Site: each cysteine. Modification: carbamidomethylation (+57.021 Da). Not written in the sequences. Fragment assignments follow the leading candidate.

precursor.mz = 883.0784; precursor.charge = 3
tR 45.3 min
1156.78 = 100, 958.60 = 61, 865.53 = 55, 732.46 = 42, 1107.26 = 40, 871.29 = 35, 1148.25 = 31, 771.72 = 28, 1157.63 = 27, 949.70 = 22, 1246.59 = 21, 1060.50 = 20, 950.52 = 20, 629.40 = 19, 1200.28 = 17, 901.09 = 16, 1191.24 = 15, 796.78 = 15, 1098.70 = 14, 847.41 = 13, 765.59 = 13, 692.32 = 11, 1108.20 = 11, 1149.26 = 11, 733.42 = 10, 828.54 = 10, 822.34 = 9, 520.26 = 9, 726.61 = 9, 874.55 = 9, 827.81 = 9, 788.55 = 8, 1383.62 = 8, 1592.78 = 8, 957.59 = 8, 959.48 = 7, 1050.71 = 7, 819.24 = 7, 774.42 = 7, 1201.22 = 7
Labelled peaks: {"y7": 732.46, "y8": 847.41, "b15++": 827.81, "b16++": 901.09, "b17++": 958.60, "b19++": 1050.71, "b20++": 1107.26, "b21++": 1156.78, "b21+++": 771.72, "b22++": 1200.28, "b15-NH3++": 819.24, "b17-H2O++": 949.70, "y7 iso1": 733.42}
Sequence: QHTAPVSPHSTFFDTFDPSLVSTE
How sure: good, 90%
Molecular formula: C119H171N29O40
Theoretical neutral mass: 2646.2238 Da
Matched intensity: 47%
Backbone bonds with an ion: 7 of 23
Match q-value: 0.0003
Neutral mass: 2646.213 Da
Order not shown by the fragments: Q1-T15, P18-S19, T23-E24

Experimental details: Sample details: run type: standard; material: synthetic tryptic peptide pool. Fragment spectra were generated by CID and measured on Orbitrap Fusion ETD. Expect fragment mass errors of up to 0.5 m/z. Origin: chemical peptide synthesis.